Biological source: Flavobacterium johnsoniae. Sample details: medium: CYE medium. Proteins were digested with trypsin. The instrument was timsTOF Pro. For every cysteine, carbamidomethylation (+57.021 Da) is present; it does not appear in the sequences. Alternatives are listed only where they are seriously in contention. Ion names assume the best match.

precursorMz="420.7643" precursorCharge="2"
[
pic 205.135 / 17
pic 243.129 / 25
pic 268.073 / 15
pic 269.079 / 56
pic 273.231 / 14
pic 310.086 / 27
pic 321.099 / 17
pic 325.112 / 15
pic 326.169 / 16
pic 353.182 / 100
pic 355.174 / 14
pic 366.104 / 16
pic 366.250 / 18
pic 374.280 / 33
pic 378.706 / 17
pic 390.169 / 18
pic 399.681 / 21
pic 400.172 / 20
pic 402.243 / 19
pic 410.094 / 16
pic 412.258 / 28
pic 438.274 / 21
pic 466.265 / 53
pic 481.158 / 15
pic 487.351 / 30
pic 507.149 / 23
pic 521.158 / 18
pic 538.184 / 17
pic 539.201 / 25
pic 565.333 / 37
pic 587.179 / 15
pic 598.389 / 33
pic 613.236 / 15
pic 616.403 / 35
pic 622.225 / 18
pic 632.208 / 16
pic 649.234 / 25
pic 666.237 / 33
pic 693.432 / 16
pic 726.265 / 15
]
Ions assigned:
326.169  a3
374.280  y3
487.351  y4
598.389  y5-H2O
616.403  y5
What it could be: {"(-17.03)-QLEIVKK": 0.90}
Modifications: cyclisation to pyroglutamate on the N-terminus
Precursor mass error: +2.8 ppm
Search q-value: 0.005
Measured neutral mass: 839.514 Da